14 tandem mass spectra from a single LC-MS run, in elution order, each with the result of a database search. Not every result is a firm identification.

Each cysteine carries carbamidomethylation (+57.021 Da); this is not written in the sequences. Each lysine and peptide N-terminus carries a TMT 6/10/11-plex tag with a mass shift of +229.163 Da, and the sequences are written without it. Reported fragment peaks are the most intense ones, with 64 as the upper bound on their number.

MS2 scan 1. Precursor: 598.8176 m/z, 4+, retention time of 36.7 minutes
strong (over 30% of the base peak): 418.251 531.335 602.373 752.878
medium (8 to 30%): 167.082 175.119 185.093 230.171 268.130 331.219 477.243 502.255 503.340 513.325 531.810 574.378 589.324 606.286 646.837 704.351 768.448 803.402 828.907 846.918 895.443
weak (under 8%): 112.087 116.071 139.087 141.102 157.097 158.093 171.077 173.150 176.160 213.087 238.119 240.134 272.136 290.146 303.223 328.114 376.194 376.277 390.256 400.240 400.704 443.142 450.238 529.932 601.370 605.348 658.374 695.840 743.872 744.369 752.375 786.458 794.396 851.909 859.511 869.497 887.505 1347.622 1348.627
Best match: TSIAPSTPDDDKVETSNR selected as M+1
Estimated confidence: 0.99
Peak assignments: 175.119 y(1) | 376.194 y(3) | 477.243 y(4) | 606.286 y(5) | 531.810 y(7) 2+ | 589.324 y(8) 2+ | 646.837 y(9) 2+ | 704.351 y(10) 2+ | 752.878 y(11) 2+ | 502.255 y(11) 3+ | 803.402 y(12) 2+ | 846.918 y(13) 2+ | 895.443 y(14) 2+ | 331.219 b(1) | 418.251 b(2) | 531.335 b(3) | 602.373 b(4) | 786.458 b(6) | 887.505 b(7) | 158.093 y(1)-NH3 | 272.136 y(2)-NH3 | 695.840 y(10)-NH3 2+ | 743.872 y(11)-H2O 2+ | 744.369 y(11)-NH3 2+ | 794.396 y(12)-H2O 2+ | 400.240 b(2)-H2O | 513.325 b(3)-H2O | 768.448 b(6)-H2O | 869.497 b(7)-H2O | 303.223 a(1) | 390.256 a(2) | 503.340 a(3) | 574.378 a(4) | 859.511 a(7) | 157.097 internal PS-CO | 167.082 internal PS-H2O | 185.093 internal PS | 213.087 internal PD | 328.114 internal PDD | 443.142 internal PDDD | 112.087 imm R-NH3 | 230.171 whole tag

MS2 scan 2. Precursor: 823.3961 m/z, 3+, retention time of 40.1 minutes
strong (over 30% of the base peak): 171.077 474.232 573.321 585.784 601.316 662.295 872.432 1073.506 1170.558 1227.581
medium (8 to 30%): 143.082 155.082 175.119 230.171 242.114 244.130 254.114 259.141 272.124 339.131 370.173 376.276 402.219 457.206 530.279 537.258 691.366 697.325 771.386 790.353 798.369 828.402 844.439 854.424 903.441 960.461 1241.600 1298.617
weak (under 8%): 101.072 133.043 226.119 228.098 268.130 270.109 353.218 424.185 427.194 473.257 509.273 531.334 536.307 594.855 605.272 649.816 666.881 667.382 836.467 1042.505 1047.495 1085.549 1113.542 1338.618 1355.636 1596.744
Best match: GDAGAP[+15.9949]GTP[+15.9949]GAQGPP[+15.9949]GLQGMP[+15.9949]GER
Estimated confidence: 0.75
Peak assignments: 175.119 y(1) | 474.232 y(4) | 605.272 y(5) | 662.295 y(6) | 790.353 y(7) | 903.441 y(8) | 960.461 y(9) | 1073.506 y(10) | 537.258 y(10) 2+ | 1170.558 y(11) | 585.784 y(11) 2+ | 1227.581 y(12) | 1355.636 y(13) | 1596.744 y(16) | 402.219 b(2) | 473.257 b(3) | 530.279 b(4) | 601.316 b(5) | 771.386 b(7) | 872.432 b(8) | 1042.505 b(10) | 1113.542 b(11) | 1241.600 b(12) | 1298.617 b(13) | 457.206 y(4)-NH3 | 1338.618 y(13)-NH3 | 854.424 b(8)-H2O | 573.321 a(5) | 844.439 a(8) | 1085.549 a(11) | 143.082 internal P[+15.9949]G-CO | 155.082 internal GP | 171.077 internal P[+15.9949]G | 242.114 internal GAP[+15.9949] | 254.114 internal P[+15.9949]GT-H2O | 268.130 internal GPP[+15.9949] | 272.124 internal P[+15.9949]GT | 370.173 internal P[+15.9949]GAQ | 427.194 internal P[+15.9949]GAQG | 509.273 internal PP[+15.9949]GLQ | 101.072 imm Q | 230.171 whole tag

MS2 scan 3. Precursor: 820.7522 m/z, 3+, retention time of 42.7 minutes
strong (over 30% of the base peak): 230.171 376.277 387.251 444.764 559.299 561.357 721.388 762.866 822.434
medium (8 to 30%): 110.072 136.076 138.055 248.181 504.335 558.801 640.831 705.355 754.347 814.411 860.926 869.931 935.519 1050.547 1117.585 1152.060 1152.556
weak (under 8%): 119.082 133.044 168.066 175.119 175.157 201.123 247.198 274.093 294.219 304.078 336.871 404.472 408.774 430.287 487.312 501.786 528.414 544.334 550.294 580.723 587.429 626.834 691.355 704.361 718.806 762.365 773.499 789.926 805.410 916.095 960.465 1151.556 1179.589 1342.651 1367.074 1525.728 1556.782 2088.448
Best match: KADDNDYEDLTCGQK selected as M+1
Estimated confidence: 0.99
Peak assignments: 376.277 y(1) | 504.335 y(2) | 561.357 y(3) | 721.388 y(4) | 822.434 y(5) | 935.519 y(6) | 1050.547 y(7) | 1179.589 y(8) | 1342.651 y(9) | 587.429 b(1) | 294.219 b(1) 2+ | 773.499 b(3) | 387.251 b(3) 2+ | 444.764 b(4) 2+ | 501.786 b(5) 2+ | 1117.585 b(6) | 559.299 b(6) 2+ | 640.831 b(7) 2+ | 705.355 b(8) 2+ | 762.866 b(9) 2+ | 869.931 b(11) 2+ | 487.312 y(2)-NH3 | 544.334 y(3)-NH3 | 704.361 y(4)-NH3 | 805.410 y(5)-NH3 | 550.294 b(6)-H2O 2+ | 754.347 b(9)-NH3 2+ | 860.926 b(11)-H2O 2+ | 814.411 prec-H2O 3+ | 133.044 imm C(cam) | 136.076 imm Y | 230.171 whole tag

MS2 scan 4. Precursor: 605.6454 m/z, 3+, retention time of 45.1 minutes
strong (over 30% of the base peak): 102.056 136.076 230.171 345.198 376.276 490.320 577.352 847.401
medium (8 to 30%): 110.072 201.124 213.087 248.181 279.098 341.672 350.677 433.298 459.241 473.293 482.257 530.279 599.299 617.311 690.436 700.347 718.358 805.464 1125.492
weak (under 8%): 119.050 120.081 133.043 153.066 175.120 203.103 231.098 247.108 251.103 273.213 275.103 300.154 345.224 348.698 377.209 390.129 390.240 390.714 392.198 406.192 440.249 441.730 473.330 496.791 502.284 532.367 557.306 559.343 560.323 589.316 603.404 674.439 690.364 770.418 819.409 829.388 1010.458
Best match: N[+0.9840]NASTEYDLSNK
Estimated confidence: 0.98
Peak assignments: 376.276 y(1) | 490.320 y(2) | 577.352 y(3) | 690.436 y(4) | 805.464 y(5) | 345.198 b(1) | 459.241 b(2) | 530.279 b(3) | 617.311 b(4) | 718.358 b(5) | 847.401 b(6) | 1010.458 b(7) | 1125.492 b(8) | 473.293 y(2)-NH3 | 559.343 y(3)-H2O | 560.323 y(3)-NH3 | 599.299 b(4)-H2O | 700.347 b(5)-H2O | 829.388 b(6)-H2O | 502.284 a(3) | 589.316 a(4) | 690.364 a(5) | 819.409 a(6) | 201.124 internal LS | 203.103 internal TE-CO | 213.087 internal TE-H2O | 231.098 internal TE | 251.103 internal YD-CO | 279.098 internal YD | 102.056 imm E | 136.076 imm Y | 230.171 whole tag

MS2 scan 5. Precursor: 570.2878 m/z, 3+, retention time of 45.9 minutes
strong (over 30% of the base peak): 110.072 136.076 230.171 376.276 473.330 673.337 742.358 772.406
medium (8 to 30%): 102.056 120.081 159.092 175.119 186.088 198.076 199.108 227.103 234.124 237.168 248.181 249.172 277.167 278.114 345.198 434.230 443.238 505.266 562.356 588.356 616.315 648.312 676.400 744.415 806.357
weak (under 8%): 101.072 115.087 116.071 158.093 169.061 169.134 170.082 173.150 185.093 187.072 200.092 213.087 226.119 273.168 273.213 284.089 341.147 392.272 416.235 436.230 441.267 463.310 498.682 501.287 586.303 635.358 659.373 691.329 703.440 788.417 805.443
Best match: M[+15.9949]GAEGDPENWK selected as M+1
Estimated confidence: 0.99
Peak assignments: 376.276 y(1) | 562.356 y(2) | 676.400 y(3) | 805.443 y(4) | 434.230 b(2) | 505.266 b(3) | 691.329 b(5) | 806.357 b(6) | 273.168 y(2)-NH3 2+ | 659.373 y(3)-NH3 | 788.417 y(4)-NH3 | 443.238 y(5)-NH3 2+ | 441.267 b(3)-CH4SO | 742.358 b(6)-CH4SO | 341.147 internal PEN | 102.056 imm E | 159.092 imm W | 230.171 whole tag

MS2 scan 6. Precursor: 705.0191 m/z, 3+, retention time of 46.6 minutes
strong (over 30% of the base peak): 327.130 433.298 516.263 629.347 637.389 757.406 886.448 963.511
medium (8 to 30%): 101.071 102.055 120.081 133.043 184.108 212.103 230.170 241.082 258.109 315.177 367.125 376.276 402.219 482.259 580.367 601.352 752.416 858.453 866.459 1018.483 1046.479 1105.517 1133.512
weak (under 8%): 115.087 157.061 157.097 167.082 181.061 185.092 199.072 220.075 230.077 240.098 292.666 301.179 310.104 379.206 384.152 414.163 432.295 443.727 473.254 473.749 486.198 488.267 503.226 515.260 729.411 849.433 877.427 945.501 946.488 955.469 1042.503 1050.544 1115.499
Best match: GDNIQECTPNDGFGK selected as M+3
Estimated confidence: 0.99
Peak assignments: 376.276 y(1) | 433.298 y(2) | 580.367 y(3) | 637.389 y(4) | 752.416 y(5) | 866.459 y(6) | 963.511 y(7) | 482.259 y(7) 2+ | 402.219 b(2) | 516.263 b(3) | 629.347 b(4) | 757.406 b(5) | 886.448 b(6) | 1046.479 b(7) | 849.433 y(6)-NH3 | 945.501 y(7)-H2O | 946.488 y(7)-NH3 | 473.254 y(7)-H2O 2+ | 473.749 y(7)-NH3 2+ | 488.267 a(3) | 601.352 a(4) | 729.411 a(5) | 858.453 a(6) | 1018.483 a(7) | 184.108 internal PN-CO | 212.103 internal PN | 230.077 internal DN | 240.098 internal QE-H2O | 258.109 internal QE | 327.130 internal PND | 384.152 internal PNDG | 101.071 imm Q | 102.055 imm E | 120.081 imm F | 133.043 imm C(cam) | 230.170 whole tag

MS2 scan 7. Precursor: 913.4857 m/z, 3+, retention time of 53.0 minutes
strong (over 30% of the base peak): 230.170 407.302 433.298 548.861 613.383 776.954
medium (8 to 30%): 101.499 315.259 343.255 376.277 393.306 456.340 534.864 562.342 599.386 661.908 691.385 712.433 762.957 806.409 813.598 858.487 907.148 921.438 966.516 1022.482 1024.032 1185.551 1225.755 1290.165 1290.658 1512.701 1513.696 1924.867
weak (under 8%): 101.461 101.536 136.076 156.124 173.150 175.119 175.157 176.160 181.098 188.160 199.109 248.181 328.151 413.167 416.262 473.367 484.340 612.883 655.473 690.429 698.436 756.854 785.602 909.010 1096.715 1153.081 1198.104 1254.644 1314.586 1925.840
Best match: LLKPGEEPTEYTDDEEGK selected as M+1
Estimated confidence: 0.99
Peak assignments: 376.277 y(1) | 433.298 y(2) | 562.342 y(3) | 691.385 y(4) | 806.409 y(5) | 921.438 y(6) | 1022.482 y(7) | 1185.551 y(8) | 1314.586 y(9) | 1512.701 y(11) | 756.854 y(11) 2+ | 1924.867 y(15) | 1198.104 y(17) 2+ | 343.255 b(1) | 456.340 b(2) | 813.598 b(3) | 407.302 b(3) 2+ | 484.340 b(5) 2+ | 1096.715 b(6) | 548.861 b(6) 2+ | 1225.755 b(7) | 613.383 b(7) 2+ | 661.908 b(8) 2+ | 712.433 b(9) 2+ | 776.954 b(10) 2+ | 858.487 b(11) 2+ | 909.010 b(12) 2+ | 966.516 b(13) 2+ | 1024.032 b(14) 2+ | 1153.081 b(16) 2+ | 315.259 a(1) | 785.602 a(3) | 907.148 prec-H2O 3+ | 181.098 internal PT-H2O | 199.109 internal PT | 328.151 internal EPT | 413.167 internal PGEE | 136.076 imm Y | 230.170 whole tag | 1513.696 y(11) 13C

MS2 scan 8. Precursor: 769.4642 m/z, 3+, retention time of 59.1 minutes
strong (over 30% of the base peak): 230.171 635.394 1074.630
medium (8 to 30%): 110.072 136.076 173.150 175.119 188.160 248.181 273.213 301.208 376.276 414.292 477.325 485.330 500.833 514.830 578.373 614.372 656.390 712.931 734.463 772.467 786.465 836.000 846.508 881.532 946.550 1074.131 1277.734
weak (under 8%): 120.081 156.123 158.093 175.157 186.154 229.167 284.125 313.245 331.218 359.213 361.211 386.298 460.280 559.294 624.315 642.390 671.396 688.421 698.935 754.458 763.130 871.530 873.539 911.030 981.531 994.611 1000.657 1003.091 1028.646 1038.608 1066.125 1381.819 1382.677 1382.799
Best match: ALAEGKPGELFVGTTK selected as M+1
Estimated confidence: 0.99
Peak assignments: 376.276 y(1) | 477.325 y(2) | 578.373 y(3) | 635.394 y(4) | 734.463 y(5) | 881.532 y(6) | 994.611 y(7) | 1277.734 y(10) | 846.508 y(12) 2+ | 911.030 y(13) 2+ | 946.550 y(14) 2+ | 1003.091 y(15) 2+ | 301.208 b(1) | 414.292 b(2) | 485.330 b(3) | 614.372 b(4) | 671.396 b(5) | 1028.646 b(6) | 514.830 b(6) 2+ | 656.390 b(9) 2+ | 712.931 b(10) 2+ | 786.465 b(11) 2+ | 836.000 b(12) 2+ | 273.213 a(1) | 386.298 a(2) | 1000.657 a(6) | 763.130 prec-H2O 3+ | 284.125 internal PGE | 120.081 imm F | 230.171 whole tag

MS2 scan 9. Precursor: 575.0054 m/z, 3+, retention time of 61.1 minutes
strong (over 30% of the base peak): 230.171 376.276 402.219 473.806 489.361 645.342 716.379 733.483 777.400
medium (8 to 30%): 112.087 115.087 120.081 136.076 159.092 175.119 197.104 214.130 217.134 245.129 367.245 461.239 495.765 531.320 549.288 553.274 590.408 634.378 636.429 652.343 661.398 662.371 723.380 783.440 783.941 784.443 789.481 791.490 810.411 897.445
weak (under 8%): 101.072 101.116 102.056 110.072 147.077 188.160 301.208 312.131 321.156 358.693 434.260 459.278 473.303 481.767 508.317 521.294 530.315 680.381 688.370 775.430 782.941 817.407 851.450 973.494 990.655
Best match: GDFIN[+0.9840]GRPFLK
Estimated confidence: 0.99
Peak assignments: 376.276 y(1) | 489.361 y(2) | 636.429 y(3) | 733.483 y(4) | 367.245 y(4) 2+ | 473.806 y(6) 2+ | 531.320 y(7) 2+ | 661.398 y(9) 2+ | 402.219 b(2) | 549.288 b(3) | 662.371 b(4) | 777.400 b(5) | 495.765 b(7) 2+ | 973.494 b(7)-NH3 | 521.294 a(3) | 634.378 a(4) | 214.130 internal GR | 217.134 internal PF-CO | 245.129 internal PF | 112.087 imm R-NH3 | 120.081 imm F | 230.171 whole tag

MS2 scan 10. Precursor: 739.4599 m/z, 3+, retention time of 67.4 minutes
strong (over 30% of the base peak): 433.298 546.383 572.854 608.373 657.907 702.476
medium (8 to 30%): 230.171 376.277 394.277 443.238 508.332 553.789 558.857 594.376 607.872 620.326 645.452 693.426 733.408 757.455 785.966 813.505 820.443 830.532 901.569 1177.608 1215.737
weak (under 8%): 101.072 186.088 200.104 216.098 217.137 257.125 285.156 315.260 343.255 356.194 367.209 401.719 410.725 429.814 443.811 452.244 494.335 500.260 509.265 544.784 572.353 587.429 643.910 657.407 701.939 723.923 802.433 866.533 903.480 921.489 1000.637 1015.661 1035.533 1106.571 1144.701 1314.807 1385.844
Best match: KLSVEEAVAQGVIGK selected as M+1
Estimated confidence: 0.99
Peak assignments: 376.277 y(1) | 433.298 y(2) | 546.383 y(3) | 645.452 y(4) | 702.476 y(5) | 830.532 y(6) | 901.569 y(7) | 1000.637 y(8) | 587.429 b(1) | 394.277 b(3) 2+ | 443.811 b(4) 2+ | 1015.661 b(5) | 508.332 b(5) 2+ | 1144.701 b(6) | 572.854 b(6) 2+ | 1215.737 b(7) | 608.373 b(7) 2+ | 1314.807 b(8) | 657.907 b(8) 2+ | 1385.844 b(9) | 693.426 b(9) 2+ | 757.455 b(10) 2+ | 785.966 b(11) 2+ | 813.505 y(6)-NH3 | 186.088 internal QG | 200.104 internal AQ | 257.125 internal AQG | 285.156 internal QGV | 356.194 internal VAQG | 101.072 imm Q | 230.171 whole tag

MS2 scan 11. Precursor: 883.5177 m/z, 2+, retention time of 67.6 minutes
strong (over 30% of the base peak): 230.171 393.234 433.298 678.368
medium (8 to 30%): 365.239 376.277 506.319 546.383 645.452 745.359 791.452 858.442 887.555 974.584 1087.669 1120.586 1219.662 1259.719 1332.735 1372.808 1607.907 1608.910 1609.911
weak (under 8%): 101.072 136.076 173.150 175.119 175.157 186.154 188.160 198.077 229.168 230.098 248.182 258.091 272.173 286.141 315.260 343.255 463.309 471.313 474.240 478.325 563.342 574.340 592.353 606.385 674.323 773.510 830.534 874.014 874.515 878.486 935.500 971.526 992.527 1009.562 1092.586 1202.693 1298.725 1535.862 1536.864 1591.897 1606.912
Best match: YLGDLSGGQVLGK selected as M+1
Estimated confidence: 0.99
Peak assignments: 376.277 y(1) | 433.298 y(2) | 546.383 y(3) | 645.452 y(4) | 773.510 y(5) | 830.534 y(6) | 887.555 y(7) | 974.584 y(8) | 1087.669 y(9) | 1202.693 y(10) | 1259.719 y(11) | 1372.808 y(12) | 393.234 b(1) | 506.319 b(2) | 563.342 b(3) | 678.368 b(4) | 791.452 b(5) | 878.486 b(6) | 935.500 b(7) | 992.527 b(8) | 1120.586 b(9) | 1219.662 b(10) | 1332.735 b(11) | 365.239 a(1) | 478.325 a(2) | 1092.586 a(9) | 874.014 prec-H2O 2+ | 286.141 internal LGD | 101.072 imm Q | 136.076 imm Y | 230.171 whole tag | 874.515 prec-H2O 2+ 13C

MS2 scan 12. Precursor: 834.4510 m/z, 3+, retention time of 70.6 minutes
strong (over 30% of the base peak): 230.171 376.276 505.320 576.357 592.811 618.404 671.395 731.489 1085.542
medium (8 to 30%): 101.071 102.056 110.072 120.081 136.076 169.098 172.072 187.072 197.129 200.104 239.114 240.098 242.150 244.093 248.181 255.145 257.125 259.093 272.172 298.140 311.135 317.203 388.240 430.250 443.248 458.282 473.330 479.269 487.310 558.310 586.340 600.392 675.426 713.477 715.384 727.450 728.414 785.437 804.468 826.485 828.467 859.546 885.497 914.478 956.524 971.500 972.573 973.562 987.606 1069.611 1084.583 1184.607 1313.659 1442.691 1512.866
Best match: AEQLGGEGNVEEAQQLLEK selected as M+1
Estimated confidence: 0.99
Peak assignments: 376.276 y(1) | 505.320 y(2) | 618.404 y(3) | 731.489 y(4) | 859.546 y(5) | 987.606 y(6) | 430.250 b(2) | 558.310 b(3) | 671.395 b(4) | 728.414 b(5) | 785.437 b(6) | 914.478 b(7) | 971.500 b(8) | 1085.542 b(9) | 1184.607 b(10) | 1313.659 b(11) | 1442.691 b(12) | 487.310 y(2)-H2O | 600.392 y(3)-H2O | 713.477 y(4)-H2O | 172.072 internal GN | 187.072 internal GE | 200.104 internal AQ | 242.150 internal QL | 244.093 internal GGE | 257.125 internal QQ | 259.093 internal EE | 101.071 imm Q | 102.056 imm E | 230.171 whole tag

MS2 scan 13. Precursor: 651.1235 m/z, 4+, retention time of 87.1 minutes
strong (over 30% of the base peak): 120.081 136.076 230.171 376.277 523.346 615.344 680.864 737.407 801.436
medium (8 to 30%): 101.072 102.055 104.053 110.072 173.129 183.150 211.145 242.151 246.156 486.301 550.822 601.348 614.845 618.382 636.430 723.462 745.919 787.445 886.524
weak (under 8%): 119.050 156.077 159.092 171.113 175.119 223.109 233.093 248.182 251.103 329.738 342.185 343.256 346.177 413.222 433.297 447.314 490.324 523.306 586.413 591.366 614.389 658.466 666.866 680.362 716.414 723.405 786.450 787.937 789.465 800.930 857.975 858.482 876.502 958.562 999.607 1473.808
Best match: AKPTDEEMLQIYSLFK selected as M+1
Estimated confidence: 0.99
Peak assignments: 376.277 y(1) | 523.346 y(2) | 636.430 y(3) | 723.462 y(4) | 886.524 y(5) | 999.607 y(6) | 658.466 b(2) | 329.738 b(2) 2+ | 486.301 b(5) 2+ | 550.822 b(6) 2+ | 615.344 b(7) 2+ | 680.864 b(8) 2+ | 1473.808 b(9) | 737.407 b(9) 2+ | 801.436 b(10) 2+ | 857.975 b(11) 2+ | 223.109 internal YS-CO | 233.093 internal YS-H2O | 242.151 internal LQ | 251.103 internal YS | 101.072 imm Q | 102.055 imm E | 104.053 imm M | 120.081 imm F | 136.076 imm Y | 230.171 whole tag | 858.482 b(11) 2+ 13C

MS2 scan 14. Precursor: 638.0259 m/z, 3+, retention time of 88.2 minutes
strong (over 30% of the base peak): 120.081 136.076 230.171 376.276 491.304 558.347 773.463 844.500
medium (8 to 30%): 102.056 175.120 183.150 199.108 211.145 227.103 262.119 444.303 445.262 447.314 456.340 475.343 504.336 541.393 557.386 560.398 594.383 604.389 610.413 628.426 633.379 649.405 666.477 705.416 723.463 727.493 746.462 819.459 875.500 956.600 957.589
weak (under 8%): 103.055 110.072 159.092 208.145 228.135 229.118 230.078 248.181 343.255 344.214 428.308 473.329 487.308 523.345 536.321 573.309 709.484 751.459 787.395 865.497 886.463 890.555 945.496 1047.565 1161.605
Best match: NTLFNLN[+0.9840]NFLDK
Estimated confidence: 0.85
Peak assignments: 376.276 y(1) | 491.304 y(2) | 604.389 y(3) | 751.459 y(4) | 865.497 y(5) | 344.214 b(1) | 445.262 b(2) | 558.347 b(3) | 705.416 b(4) | 819.459 b(5) | 1047.565 b(7) | 1161.605 b(8) | 120.081 imm F | 230.171 whole tag

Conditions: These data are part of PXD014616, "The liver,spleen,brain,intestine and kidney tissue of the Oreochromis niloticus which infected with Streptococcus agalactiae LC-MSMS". Organism: Oreochromis niloticus niloticus. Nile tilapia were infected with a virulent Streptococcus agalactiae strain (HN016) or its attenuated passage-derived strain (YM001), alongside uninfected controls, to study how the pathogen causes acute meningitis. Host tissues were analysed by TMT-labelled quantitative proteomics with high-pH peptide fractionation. The sample: fraction: 5. Digested with trypsin. The spectra come from Q Exactive, and fragmentation was by HCD.